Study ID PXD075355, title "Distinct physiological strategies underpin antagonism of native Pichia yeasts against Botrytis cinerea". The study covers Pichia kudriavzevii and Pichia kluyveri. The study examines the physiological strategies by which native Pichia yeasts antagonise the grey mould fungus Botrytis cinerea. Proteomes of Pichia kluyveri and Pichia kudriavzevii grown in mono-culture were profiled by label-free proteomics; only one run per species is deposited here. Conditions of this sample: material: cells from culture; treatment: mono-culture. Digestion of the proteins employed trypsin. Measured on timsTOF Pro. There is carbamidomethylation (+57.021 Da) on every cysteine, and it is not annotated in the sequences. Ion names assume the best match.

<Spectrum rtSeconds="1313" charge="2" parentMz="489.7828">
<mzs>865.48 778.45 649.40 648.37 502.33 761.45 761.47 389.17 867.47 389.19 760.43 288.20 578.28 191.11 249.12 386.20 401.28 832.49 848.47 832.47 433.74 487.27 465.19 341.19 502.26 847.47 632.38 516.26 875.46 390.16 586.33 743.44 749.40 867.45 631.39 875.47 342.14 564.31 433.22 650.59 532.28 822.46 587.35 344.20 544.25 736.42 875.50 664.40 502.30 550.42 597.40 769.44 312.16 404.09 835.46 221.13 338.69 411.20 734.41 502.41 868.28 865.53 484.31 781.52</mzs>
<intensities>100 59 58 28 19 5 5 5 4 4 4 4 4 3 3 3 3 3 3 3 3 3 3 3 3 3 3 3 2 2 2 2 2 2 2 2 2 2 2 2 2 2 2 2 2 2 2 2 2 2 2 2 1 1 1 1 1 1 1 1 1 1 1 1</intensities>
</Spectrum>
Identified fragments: internal-FT-CO at 221.13, internal-FT at 249.12, y2 at 288.20, b3-H2O at 312.16, y3 at 401.28, internal-SEFT at 465.19, y4 at 502.33, b5 at 578.28, y5-H2O at 631.39, y5-NH3 at 632.38, y5 at 649.40, y6-H2O at 760.43, y6 at 778.45, y7-H2O at 847.47, y7 at 865.48
Best candidate: LSEFTLIR (99%)
Modifications: none; Bonds covered: 6 of 7; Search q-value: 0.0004; Source protein: Family 17 glucosidase (DAPK24_011170, A0AAV5R0K2); Protein's organism: Pichia kluyveri; Neutral mass: 977.551 Da